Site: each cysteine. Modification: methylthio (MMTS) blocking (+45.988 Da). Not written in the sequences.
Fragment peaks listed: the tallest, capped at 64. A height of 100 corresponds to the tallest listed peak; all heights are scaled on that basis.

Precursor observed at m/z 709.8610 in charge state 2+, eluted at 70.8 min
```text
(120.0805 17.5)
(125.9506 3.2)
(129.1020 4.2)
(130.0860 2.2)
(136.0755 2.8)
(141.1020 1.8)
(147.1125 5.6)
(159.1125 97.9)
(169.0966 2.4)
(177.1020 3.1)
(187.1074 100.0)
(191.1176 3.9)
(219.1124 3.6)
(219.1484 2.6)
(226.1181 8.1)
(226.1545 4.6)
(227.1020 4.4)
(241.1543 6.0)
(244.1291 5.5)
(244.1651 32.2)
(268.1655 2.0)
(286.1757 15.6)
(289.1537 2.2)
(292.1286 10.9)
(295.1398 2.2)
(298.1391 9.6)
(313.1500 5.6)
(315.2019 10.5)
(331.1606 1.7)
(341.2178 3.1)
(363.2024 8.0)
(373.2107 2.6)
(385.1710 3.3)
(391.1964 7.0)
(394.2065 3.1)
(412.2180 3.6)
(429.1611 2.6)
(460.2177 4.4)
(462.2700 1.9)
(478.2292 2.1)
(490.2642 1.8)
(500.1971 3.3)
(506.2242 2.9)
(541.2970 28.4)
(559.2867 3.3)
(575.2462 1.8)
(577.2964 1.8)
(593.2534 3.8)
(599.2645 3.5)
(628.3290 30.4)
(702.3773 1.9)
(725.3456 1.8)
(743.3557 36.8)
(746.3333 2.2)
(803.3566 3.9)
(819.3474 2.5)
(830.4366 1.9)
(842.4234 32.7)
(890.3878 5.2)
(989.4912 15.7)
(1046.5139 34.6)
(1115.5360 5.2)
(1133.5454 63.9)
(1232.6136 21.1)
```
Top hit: SVVSGFVDSPEAPK
Posterior probability: 99%
Molecular formula: C63H99N15O22
Monoisotopic mass: 1417.7089 Da
Share of listed intensity explained: 87%
Backbone bonds with an ion: 11 of 13
Observed mass: 1417.707 Da
Order taken from the database: S1-V2, P10-E11
Fragment matches: y(1) 147.11 | y(2) 244.17 | y(3) 315.20 | y(5) 541.30 | y(6) 628.33 | y(7) 743.36 | y(8) 842.42 | y(9) 989.49 | y(10) 1046.51 | y(11) 1133.55 | y(12) 1232.61 | b(2) 187.11 | b(3) 286.18 | b(4) 373.21 | b(6) 577.30 | y(1)-18 129.10 | y(1)-17 130.09 | y(2)-18 226.15 | y(7)-18 725.35 | y(11)-18 1115.54 | b(2)-18 169.10 | b(3)-18 268.17 | b(5)-18 412.22 | b(6)-18 559.29 | a(2) 159.11 | VSG-18 internal 226.12 | PE internal 227.10 | VSG internal 244.13 | SGF internal 292.13 | PEA internal 298.14 | SPEA internal 385.17 | VSGF internal 391.20 | DSPE internal 429.16 | F immonium 120.08

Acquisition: Sample: Marchantia polymorpha. Proteins were digested with trypsin. Tandem mass spectra were obtained on Orbitrap Exploris 480 by means of HCD fragmentation.